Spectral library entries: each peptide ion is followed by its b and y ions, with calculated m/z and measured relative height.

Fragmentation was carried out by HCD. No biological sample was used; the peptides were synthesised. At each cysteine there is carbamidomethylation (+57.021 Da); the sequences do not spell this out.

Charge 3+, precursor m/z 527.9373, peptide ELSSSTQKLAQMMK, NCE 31
{147.11, 15%} = y1+,{243.13, 8%} = b2+,{278.15, 10%} = y2+,{409.19, 8%} = y3+,
{425.24, 4%} = y7++,{489.27, 3%} = y8++,{537.25, 8%} = y4+,{539.79, 18%} = y9++,
{583.31, 46%} = y10++,{608.29, 22%} = y5+,{626.82, 41%} = y11++,{652.83, 6%} = b12++,
{670.34, 100%} = y12++,{721.37, 17%} = y6+,{726.88, 5%} = y13++,{849.47, 9%} = y7+,
{977.53, 2%} = y8+,{1078.57, 2%} = y9+

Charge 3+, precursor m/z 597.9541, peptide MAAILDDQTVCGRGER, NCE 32
{175.12, 9%} = y1+,{203.08, 29%} = b2+,{274.12, 35%} = b3+,{361.18, 3%} = y3+,
{387.21, 4%} = b4+,{417.21, 2%} = y7++,{467.73, 3%} = y8++,{531.76, 35%} = y9++,
{589.27, 35%} = y10++,{646.79, 43%} = y11++,{703.33, 100%} = y12++,{759.87, 35%} = y13++,
{795.39, 73%} = y14++,{830.91, 40%} = y15++

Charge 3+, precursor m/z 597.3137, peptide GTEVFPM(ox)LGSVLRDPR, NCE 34
{159.08, 4%} = b2+,{175.12, 7%} = y1+,{272.17, 100%} = y2+,{288.12, 8%} = b3+,
{387.19, 3%} = b4+,{628.84, 6%} = y11++,{702.38, 4%} = y12++,{751.91, 2%} = y13++,
{816.43, 1%} = y14++

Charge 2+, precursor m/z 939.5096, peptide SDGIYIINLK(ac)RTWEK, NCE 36
{147.11, 7%} = y1+,{203.07, 24%} = b2+,{260.09, 100%} = b3+,{373.17, 42%} = b4+,
{536.24, 26%} = b5+,{563.28, 5%} = y4+,{615.35, 7%} = y9++,{649.32, 7%} = b6+,
{719.38, 15%} = y5+,{889.49, 27%} = y6+,{1002.57, 17%} = y7+,{1116.62, 84%} = y8+,
{1229.70, 96%} = y9+,{1342.78, 54%} = y10+,{1505.85, 41%} = y11+